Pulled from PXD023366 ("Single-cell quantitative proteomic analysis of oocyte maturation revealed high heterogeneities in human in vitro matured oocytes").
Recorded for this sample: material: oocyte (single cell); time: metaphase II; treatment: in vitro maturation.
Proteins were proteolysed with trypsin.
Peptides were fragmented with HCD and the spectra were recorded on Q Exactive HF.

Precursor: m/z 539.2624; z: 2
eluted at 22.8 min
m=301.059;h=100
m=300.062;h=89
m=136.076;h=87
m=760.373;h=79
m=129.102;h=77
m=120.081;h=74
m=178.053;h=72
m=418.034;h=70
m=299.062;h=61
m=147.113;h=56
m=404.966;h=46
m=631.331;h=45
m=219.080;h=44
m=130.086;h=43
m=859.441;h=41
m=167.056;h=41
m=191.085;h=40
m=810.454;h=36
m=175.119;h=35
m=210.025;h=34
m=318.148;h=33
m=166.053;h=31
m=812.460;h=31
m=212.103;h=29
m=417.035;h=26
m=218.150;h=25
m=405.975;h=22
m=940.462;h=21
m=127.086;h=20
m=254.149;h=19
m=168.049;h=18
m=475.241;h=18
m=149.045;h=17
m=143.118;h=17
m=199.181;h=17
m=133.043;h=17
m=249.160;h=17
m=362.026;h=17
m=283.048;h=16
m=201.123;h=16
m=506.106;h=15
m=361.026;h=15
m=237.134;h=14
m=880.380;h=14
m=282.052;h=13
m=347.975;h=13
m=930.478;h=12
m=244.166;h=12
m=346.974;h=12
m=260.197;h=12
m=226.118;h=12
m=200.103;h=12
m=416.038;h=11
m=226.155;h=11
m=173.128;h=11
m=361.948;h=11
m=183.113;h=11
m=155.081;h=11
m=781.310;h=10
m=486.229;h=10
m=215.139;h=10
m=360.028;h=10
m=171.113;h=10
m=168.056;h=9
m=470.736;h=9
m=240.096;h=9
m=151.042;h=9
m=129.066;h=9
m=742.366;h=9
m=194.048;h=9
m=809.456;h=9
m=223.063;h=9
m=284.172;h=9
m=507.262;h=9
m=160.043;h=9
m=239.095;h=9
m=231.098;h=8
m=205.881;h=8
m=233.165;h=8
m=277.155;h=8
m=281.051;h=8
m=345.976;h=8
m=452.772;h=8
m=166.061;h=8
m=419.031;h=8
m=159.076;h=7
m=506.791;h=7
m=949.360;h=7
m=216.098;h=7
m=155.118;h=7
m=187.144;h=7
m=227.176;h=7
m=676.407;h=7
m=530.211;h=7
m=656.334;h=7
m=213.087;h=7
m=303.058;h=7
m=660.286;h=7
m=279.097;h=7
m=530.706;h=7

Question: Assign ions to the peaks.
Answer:
155.081 → b2-CH4SO
175.119 → y1
191.085 → a2
219.080 → b2
254.149 → b3-CH4SO
318.148 → b3
475.241 → y3
507.262 → parent-CH4SO++
631.331 → y5
742.366 → y6-H2O
760.373 → y6
859.441 → y7
930.478 → y8

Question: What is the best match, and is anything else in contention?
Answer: M(+15.99)AVEGVWNR, 99%

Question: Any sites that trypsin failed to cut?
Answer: None were missed.

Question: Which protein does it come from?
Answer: NACHT, LRR and PYD domains-containing protein 5 (NLRP5, P59047), residues 534 to 542.